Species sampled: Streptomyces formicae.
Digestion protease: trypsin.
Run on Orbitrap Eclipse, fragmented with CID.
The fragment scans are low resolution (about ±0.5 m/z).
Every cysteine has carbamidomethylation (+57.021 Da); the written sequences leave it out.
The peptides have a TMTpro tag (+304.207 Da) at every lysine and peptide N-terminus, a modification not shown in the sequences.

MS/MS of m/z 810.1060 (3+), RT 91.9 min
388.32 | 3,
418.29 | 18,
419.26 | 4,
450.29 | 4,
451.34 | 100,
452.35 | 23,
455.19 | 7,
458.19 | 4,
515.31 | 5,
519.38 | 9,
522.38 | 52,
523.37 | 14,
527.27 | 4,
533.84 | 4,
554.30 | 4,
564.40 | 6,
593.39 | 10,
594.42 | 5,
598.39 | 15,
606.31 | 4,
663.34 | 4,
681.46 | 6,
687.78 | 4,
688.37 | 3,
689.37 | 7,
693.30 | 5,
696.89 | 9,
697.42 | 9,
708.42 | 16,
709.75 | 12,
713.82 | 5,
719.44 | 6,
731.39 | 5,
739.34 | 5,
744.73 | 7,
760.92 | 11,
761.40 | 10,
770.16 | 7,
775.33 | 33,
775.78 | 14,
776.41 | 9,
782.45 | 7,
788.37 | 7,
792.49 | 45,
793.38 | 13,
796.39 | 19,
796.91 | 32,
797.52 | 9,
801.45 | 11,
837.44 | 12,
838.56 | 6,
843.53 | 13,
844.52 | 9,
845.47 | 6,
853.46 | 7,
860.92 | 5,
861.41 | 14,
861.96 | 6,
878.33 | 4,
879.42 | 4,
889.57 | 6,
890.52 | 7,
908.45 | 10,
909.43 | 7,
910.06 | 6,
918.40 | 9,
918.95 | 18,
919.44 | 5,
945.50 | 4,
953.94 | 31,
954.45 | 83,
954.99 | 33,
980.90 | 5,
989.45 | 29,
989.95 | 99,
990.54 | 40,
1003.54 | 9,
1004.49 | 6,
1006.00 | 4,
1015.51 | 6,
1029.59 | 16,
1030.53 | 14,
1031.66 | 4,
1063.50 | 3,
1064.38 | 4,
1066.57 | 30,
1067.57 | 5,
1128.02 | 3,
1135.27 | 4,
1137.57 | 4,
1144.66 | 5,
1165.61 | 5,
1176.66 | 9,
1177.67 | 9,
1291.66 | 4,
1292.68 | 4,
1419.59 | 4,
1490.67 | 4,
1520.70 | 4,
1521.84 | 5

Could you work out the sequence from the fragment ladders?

The precursor sits at m/z 810.1060 with charge 3+, so the neutral mass is 2427.296 Da.

The y series is read from the C-terminus and starts from water plus a proton (19.018):
y1 451.34: +432.32 = K(+304.21)
y2 522.38: +71.04 = A
y3 593.39: +71.01 = A
y4 708.42: +115.03 = D
y5 837.44: +129.02 = E
y6 908.45: +71.01 = A
y8 1137.57: +229.12 = possibly D + N, or Q + T (order not shown)
From the last y ion to the whole peptide (MH+): 1290.73 = a gap (residues unknown)

Beginning at a proton (1.007), read the b ions from the N-terminus:
b1 418.29: +417.28 = L/I with the terminal +304.21
b2 519.38: +101.09 = T
b? 843.53: +324.15 = a gap (residues unknown)
b? 1029.59: +186.06 = W
b? 1176.66: +147.07 = F
b? 1291.66: +115.00 = D

Partial sequence: LT[324.15 Da]WFD[229.12 Da]AEDAAK. Leu and Ile weigh the same, so both are written L.

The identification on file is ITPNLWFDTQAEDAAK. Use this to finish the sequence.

The gap of 324.15 is PNL, calculated 324.180.
The gap of 229.12 is TQ, calculated 229.106.
The peptide's calculated mass is 2427.293 Da.

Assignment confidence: very strong
Interpreted peaks: {"b1": 418.29, "y1": 451.34, "y1+i": 452.35, "b2": 519.38, "y2": 522.38, "y2+i": 523.37, "y3": 593.39, "b3-H2O": 598.39, "b9²⁺": 696.89, "y4": 708.42, "b10²⁺": 760.92, "b11²⁺": 796.91, "y5": 837.44, "y5+i": 838.56, "b5": 843.53, "b12²⁺": 861.41, "y6-H2O": 890.52, "y6": 908.45, "b13²⁺": 918.95, "b14²⁺": 954.45, "y14²⁺": 954.99, "b15²⁺": 989.95, "y15²⁺": 1006.00, "b6": 1029.59, "y8": 1137.57, "b7": 1176.66, "b8": 1291.66}